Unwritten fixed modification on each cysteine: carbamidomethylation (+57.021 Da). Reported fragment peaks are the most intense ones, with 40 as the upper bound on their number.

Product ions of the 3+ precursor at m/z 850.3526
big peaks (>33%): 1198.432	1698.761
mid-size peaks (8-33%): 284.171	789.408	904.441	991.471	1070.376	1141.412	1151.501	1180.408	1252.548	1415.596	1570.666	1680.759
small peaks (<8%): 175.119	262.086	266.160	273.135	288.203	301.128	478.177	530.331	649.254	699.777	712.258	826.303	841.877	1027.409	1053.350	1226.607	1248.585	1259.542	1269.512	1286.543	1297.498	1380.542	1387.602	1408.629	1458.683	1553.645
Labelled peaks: b10 = 1198.432; y11 = 1252.548; b8 = 1070.376; y9 = 991.471; y7 = 789.408; y10 = 1151.501; b9 = 1141.412; y8 = 904.441; b10-H2O = 1180.408; a11 = 1269.512; y4 = 530.331; b7(2+) = 478.177; y2 = 288.203; b6 = 826.303; b11(2+) = 649.254; b2 = 301.128; b12-H2O = 1380.542; b8-NH3 = 1053.350; y1 = 175.119; TC internal = 262.086; a2 = 273.135; b5 = 712.258; y13 = 1408.629; b11 = 1297.498; b12(2+) = 699.777
Top candidate: HYCNHNEDAGVTCSDGSDLELR (almost certain, 99%)
Molecular formula: C101H153N33O41S2
Intensity explained: 56%
Backbone bonds with an ion: 15 of 21
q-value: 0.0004
Organism: Homo sapiens
Stretches of unproven order: H1-Y2, C3-H5, G16-D18, L19-E20

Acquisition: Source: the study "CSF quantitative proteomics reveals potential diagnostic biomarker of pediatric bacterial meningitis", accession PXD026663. Species sampled: Homo sapiens. Conditions of this sample: material: cerebrospinal fluid. Enzyme used for proteolysis: trypsin. Mass spectrometer: Q Exactive. Fragment peaks have been charge-reduced to 1+ wherever their charge could be determined.